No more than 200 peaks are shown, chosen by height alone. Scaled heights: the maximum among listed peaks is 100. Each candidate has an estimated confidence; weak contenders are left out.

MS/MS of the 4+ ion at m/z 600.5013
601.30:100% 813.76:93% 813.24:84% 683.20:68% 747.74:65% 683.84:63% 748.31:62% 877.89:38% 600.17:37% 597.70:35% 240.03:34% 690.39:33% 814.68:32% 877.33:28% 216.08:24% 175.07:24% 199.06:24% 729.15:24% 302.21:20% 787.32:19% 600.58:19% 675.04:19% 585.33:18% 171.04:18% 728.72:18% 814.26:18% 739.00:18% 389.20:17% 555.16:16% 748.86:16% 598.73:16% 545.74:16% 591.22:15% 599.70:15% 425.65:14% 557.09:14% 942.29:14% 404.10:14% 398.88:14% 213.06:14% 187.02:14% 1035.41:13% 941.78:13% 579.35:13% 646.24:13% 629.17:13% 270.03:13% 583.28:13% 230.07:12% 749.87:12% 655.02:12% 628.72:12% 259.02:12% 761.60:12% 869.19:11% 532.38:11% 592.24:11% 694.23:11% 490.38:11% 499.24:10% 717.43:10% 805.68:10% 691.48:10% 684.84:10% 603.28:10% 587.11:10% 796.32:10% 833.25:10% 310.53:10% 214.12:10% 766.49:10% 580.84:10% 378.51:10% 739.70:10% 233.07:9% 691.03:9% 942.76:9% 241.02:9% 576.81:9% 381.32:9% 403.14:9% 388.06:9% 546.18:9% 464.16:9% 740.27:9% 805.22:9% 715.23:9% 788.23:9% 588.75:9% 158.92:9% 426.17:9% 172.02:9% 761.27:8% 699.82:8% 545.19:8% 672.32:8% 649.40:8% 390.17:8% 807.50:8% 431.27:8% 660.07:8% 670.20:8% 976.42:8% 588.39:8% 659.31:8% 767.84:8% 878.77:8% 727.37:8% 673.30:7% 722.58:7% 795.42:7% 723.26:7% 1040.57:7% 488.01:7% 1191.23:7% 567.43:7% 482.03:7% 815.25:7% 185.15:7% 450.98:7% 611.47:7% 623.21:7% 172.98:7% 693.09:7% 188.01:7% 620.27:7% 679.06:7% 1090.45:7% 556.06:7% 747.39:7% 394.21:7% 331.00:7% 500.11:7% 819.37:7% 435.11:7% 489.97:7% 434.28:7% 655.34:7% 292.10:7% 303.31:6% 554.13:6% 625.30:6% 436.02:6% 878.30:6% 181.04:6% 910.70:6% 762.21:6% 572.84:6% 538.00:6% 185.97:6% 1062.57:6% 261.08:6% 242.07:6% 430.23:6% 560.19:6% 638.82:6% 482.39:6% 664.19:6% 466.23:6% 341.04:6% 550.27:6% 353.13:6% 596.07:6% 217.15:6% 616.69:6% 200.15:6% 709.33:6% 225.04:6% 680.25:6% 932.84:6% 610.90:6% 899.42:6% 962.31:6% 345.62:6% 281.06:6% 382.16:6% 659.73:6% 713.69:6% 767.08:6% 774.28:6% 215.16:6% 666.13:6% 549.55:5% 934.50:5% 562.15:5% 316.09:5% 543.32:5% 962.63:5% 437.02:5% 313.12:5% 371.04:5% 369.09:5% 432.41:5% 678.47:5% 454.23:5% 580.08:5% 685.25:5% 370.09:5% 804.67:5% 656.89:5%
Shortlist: {"TNDGEEKMEGNSQETERC(+57.02)ER": "near certain"}
Modifications: carbamidomethylation on C18 | Formula: C90H147N31O42S2 | Bonds covered: 12 of 19 | From protein: snRNA-activating protein complex subunit 1 (SNAPC1, Q16533) | Protein's organism: Homo sapiens | Precursor neutral mass: 2397.976 Da | Residues whose order the peaks leave open: T1-N2, S12-E16, C18-E19
Explained peaks:
| m/z | ion |
|---|---|
| 813.76 | y13++ |
| 683.20 | y11++ |
| 747.74 | y12++ |
| 597.70 | y9++ |
| 690.39 | y17+++ |
| 877.33 | y14++ |
| 216.08 | b2 |
| 175.07 | y1 |
| 655.02 | y10++ |
| 499.24 | b5-H2O or y12+++ |
| 603.28 | b11++ or y4-NH3 |
| 388.06 | b4 |
| 546.18 | b10++ |
| 464.16 | y3 |
| 620.27 | y4 |
| 774.28 | b7 |

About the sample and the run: The sample material stems from Homo sapiens. Sample conditions: strain: U2OS; material: cell lysate immunoprecipitate; treatment: untreated control; antibody: control IgG; extract: immunoprecipitation, on-bead digestion. The proteins had been digested by trypsin. Spectra were recorded on Orbitrap Fusion Lumos using HCD fragmentation. Low-resolution MS/MS; allow 0.5 m/z on fragment masses.